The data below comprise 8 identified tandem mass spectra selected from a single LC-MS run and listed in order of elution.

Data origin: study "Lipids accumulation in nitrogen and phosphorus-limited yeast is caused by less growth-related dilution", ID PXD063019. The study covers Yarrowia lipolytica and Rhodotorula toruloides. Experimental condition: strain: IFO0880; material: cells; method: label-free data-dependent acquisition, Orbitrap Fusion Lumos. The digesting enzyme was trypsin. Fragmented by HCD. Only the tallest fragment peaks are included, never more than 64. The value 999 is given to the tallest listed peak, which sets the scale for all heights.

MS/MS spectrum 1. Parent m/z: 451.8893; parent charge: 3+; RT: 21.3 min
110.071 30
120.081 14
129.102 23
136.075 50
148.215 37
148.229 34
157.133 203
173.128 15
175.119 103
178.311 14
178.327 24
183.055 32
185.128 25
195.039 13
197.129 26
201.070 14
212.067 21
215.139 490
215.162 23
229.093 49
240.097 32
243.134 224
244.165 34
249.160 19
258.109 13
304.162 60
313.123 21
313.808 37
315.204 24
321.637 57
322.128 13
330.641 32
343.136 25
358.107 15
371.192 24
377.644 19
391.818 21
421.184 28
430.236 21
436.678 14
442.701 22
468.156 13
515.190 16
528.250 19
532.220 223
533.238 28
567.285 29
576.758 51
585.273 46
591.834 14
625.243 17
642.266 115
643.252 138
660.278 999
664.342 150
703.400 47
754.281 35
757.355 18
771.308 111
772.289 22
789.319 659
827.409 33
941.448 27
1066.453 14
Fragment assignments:
| m/z | ion |
|---|---|
| 110.071 | Imm-H |
| 129.102 | y1-H2O |
| 136.075 | Imm-Y |
| 157.133 | a2 |
| 185.128 | b2 |
| 244.165 | y2 |
| 315.204 | y3 |
| 430.236 | y4 |
| 528.250 | y9++ |
| 567.285 | y5 |
| 576.758 | y10-NH3++ |
| 585.273 | y10++ |
| 664.342 | y6 |
| 827.409 | y7 |
| 941.448 | y8 |
Call: AINNNYPHDAPK
Posterior probability: 0.99

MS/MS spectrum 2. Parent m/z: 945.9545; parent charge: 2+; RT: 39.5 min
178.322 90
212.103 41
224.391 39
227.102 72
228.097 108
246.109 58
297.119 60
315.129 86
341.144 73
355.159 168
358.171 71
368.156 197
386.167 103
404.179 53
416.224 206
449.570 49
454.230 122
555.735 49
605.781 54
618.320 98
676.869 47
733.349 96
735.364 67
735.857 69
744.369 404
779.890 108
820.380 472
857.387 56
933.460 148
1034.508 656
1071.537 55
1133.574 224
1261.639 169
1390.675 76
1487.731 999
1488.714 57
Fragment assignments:
| m/z | ion |
|---|---|
| 227.102 | internal PE |
| 228.097 | b3-H2O |
| 246.109 | b3 |
| 315.129 | b4-H2O |
| 355.159 | internal PEQ |
| 386.167 | b5-H2O |
| 404.179 | b5 |
| 416.224 | y4 |
| 454.230 | internal PEQV |
| 618.320 | y6 |
| 733.349 | y7 |
| 735.364 | y14-H2O++ |
| 735.857 | y14-NH3++ |
| 744.369 | y14++ |
| 779.890 | y15++ |
| 820.380 | y8 |
| 857.387 | b9 |
| 933.460 | y9 |
| 1034.508 | y10 |
| 1071.537 | b11 |
| 1133.574 | y11 |
| 1261.639 | y12 |
| 1390.675 | y13 |
| 1487.731 | y14 |
Call: SSASAPEQVTISDTTPSGR
Posterior probability: 0.99
Protein match: 3,4-dihydroxy-2-butanone 4-phosphate synthase (FGENESH: predicted gene_9.352, A0A0K3CL10)

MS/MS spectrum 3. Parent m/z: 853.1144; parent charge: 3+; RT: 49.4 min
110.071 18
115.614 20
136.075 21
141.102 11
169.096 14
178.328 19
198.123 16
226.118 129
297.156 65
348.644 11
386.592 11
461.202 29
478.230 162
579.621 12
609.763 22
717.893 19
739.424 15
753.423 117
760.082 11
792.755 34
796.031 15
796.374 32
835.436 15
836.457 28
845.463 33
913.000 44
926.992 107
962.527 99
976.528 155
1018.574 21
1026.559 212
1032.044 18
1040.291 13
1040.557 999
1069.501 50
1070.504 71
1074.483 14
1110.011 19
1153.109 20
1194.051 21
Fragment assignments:
| m/z | ion |
|---|---|
| 136.075 | Imm-Y |
| 141.102 | internal AP-CO |
| 169.096 | internal AP |
| 198.123 | internal QP-CO |
| 226.118 | internal QP |
| 297.156 | internal PQA |
| 461.202 | y4-NH3 |
| 478.230 | y4 |
| 753.423 | b15++ |
| 836.457 | b17-H2O++ |
| 845.463 | b17++ |
| 926.992 | b18++ |
| 976.528 | b19++ |
| 1032.044 | b20-NH3++ |
| 1040.557 | b20++ |
| 1153.109 | b22++ |
Call: NRPLPSRPPPPPGAAPSYVQPQAY
Posterior probability: 0.90

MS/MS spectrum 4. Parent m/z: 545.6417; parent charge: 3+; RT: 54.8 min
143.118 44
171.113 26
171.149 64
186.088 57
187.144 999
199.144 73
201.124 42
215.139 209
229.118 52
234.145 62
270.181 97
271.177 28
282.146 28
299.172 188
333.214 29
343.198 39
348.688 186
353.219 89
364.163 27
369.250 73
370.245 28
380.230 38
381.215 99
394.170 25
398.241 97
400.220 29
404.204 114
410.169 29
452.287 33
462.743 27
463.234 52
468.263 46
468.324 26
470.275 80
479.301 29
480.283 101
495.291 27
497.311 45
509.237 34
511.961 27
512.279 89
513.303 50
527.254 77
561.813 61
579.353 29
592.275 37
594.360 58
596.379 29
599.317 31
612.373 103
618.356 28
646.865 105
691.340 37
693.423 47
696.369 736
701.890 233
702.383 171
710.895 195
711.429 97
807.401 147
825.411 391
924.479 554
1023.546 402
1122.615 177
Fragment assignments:
| m/z | ion |
|---|---|
| 143.118 | internal GL-CO |
| 171.113 | internal GL |
| 171.149 | internal VV-CO |
| 186.088 | internal QG |
| 187.144 | a2 |
| 199.144 | internal VV |
| 201.124 | internal VE-CO |
| 215.139 | b2 |
| 229.118 | internal VE |
| 234.145 | y2 |
| 270.181 | internal GLV |
| 299.172 | internal LQG |
| 333.214 | y3 |
| 343.198 | b3 |
| 348.688 | y6++ |
| 364.163 | internal PEH |
| 369.250 | internal GLVV |
| 398.241 | internal QGLV |
| 400.220 | b4 |
| 404.204 | y7-H2O++ |
| 462.743 | y8++ |
| 463.234 | internal PEHV |
| 470.275 | y4 |
| 495.291 | b5-H2O |
| 511.961 | y14+++ |
| 512.279 | y9++ |
| 513.303 | b5 |
| 561.813 | y10++ |
| 594.360 | b6-H2O |
| 599.317 | y5 |
| 612.373 | b6 |
| 618.356 | y11++ |
| 646.865 | y12++ |
| 696.369 | y6 |
| 701.890 | y13-H2O++ |
| 702.383 | y13-NH3++ |
| 710.895 | y13++ |
| 807.401 | y7-H2O |
| 825.411 | y7 |
| 924.479 | y8 |
| 1023.546 | y9 |
| 1122.615 | y10 |
Call: TLQGLVVVEPEHVSK
Posterior probability: 0.99

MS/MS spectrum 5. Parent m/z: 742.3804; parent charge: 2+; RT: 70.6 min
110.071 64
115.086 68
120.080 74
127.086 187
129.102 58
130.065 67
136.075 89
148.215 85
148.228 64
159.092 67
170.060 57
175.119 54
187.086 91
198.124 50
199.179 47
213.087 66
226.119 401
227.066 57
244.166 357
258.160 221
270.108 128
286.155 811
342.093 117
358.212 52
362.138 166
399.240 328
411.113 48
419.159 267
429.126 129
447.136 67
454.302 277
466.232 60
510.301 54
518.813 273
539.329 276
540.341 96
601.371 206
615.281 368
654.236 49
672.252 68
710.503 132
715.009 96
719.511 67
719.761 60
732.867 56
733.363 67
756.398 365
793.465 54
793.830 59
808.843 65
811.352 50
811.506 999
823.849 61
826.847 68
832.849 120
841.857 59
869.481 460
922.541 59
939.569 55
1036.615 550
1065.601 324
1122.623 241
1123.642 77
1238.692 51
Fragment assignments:
| m/z | ion |
|---|---|
| 120.080 | Imm-F |
| 129.102 | y1-H2O |
| 227.066 | b2-H2O |
| 244.166 | y2 |
| 342.093 | b3-H2O |
| 358.212 | internal PIF |
| 429.126 | b4-H2O |
| 447.136 | b4 |
| 454.302 | y4 |
| 510.301 | y9-NH3++ |
| 518.813 | y9++ |
| 601.371 | y5 |
| 654.236 | b6-H2O |
| 672.252 | b6 |
| 732.867 | parent-H2O++ |
| 733.363 | parent-NH3++ |
| 811.506 | y7 |
| 922.541 | y8-NH3 |
| 939.569 | y8 |
| 1036.615 | y9 |
| 1123.642 | y10 |
Call: EDDSPQPIFPLPK with an M+1 precursor
Posterior probability: 0.99

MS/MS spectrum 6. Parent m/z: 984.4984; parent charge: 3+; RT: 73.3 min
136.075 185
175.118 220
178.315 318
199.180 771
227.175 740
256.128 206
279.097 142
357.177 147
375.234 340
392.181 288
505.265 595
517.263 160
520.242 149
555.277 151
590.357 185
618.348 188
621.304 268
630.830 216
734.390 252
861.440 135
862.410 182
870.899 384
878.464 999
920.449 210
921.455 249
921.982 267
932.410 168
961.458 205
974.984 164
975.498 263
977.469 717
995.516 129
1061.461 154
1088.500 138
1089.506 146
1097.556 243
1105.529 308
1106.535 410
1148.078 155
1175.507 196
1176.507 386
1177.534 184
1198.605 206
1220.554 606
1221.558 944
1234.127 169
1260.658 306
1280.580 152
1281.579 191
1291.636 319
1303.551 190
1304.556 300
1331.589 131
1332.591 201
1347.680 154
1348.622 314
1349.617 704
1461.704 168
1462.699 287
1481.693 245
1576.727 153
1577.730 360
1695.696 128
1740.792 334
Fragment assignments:
| m/z | ion |
|---|---|
| 256.128 | b3 |
| 555.277 | b6 |
| 630.830 | y13++ |
| 861.440 | y9-NH3 |
| 878.464 | y9 |
| 921.982 | y19++ |
| 961.458 | b10 |
| 995.516 | y20++ |
| 1097.556 | y22++ |
| 1148.078 | y23++ |
| 1177.534 | b12-H2O |
| 1198.605 | y24++ |
| 1234.127 | y25++ |
| 1260.658 | y13 |
| 1291.636 | y26++ |
| 1347.680 | y14 |
Call: SPALDATTGFFSPPLTSPTSPSVGSTGSRK with an M+1 precursor
Posterior probability: 0.90

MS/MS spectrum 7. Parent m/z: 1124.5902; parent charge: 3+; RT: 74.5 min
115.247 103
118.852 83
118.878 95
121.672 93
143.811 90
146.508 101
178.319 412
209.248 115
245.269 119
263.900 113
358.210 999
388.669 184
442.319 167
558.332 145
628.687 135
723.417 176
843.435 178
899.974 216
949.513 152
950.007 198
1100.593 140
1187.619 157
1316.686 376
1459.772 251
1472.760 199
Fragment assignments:
| m/z | ion |
|---|---|
| 358.210 | y4 |
| 558.332 | y6 |
| 723.417 | b7 |
| 843.435 | b17++ |
| 899.974 | b18++ |
| 949.513 | b19++ |
| 950.007 | b19++ isotope |
| 1100.593 | y12 |
| 1187.619 | y13 |
| 1316.686 | y14 |
| 1459.772 | b15 |
| 1472.760 | y16 |
Call: RLGLPADGPPVAGEEPELVGVESPTSGTVSIPGGK with an M+2 precursor
Posterior probability: 0.90

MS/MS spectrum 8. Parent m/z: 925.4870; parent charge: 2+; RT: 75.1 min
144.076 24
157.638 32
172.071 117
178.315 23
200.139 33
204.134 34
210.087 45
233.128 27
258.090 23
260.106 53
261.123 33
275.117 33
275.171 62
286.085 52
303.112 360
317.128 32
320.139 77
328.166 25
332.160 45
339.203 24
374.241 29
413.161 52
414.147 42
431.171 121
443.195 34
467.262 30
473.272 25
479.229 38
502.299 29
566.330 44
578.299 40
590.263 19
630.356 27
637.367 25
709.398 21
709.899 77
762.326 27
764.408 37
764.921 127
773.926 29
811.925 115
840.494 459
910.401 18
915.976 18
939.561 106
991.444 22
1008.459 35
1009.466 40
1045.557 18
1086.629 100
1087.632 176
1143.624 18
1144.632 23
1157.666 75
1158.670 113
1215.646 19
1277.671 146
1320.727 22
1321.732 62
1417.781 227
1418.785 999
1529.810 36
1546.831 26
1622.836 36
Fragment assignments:
| m/z | ion |
|---|---|
| 144.076 | a2 |
| 172.071 | b2 |
| 204.134 | y2 |
| 233.128 | internal PY-CO |
| 260.106 | internal MQ |
| 261.123 | internal PY |
| 275.117 | a3 |
| 275.171 | y3 |
| 286.085 | b3-NH3 |
| 303.112 | b3 |
| 317.128 | internal GMQ |
| 332.160 | internal PYA |
| 339.203 | internal PLQ |
| 374.241 | y4 |
| 413.161 | b4-H2O |
| 414.147 | b4-NH3 |
| 431.171 | b4 |
| 467.262 | internal PLQQ |
| 479.229 | internal PYAF |
| 502.299 | y5 |
| 566.330 | internal PLQQV |
| 578.299 | internal PYAFV |
| 630.356 | y6 |
| 637.367 | internal PLQQVA |
| 709.398 | y13++ |
| 709.899 | y13++ isotope |
| 762.326 | b7 |
| 840.494 | y8 |
| 939.561 | y9 |
| 1008.459 | b9 |
| 1009.466 | b9 isotope |
| 1086.629 | y10 |
| 1087.632 | y10 isotope |
| 1157.666 | y11 |
| 1158.670 | y11 isotope |
| 1320.727 | y12 |
| 1321.732 | y12 isotope |
| 1417.781 | y13 |
| 1418.785 | y13 isotope |
Call: NGMQPYAFVPLQQVAGK with an M+2 precursor
Posterior probability: 0.90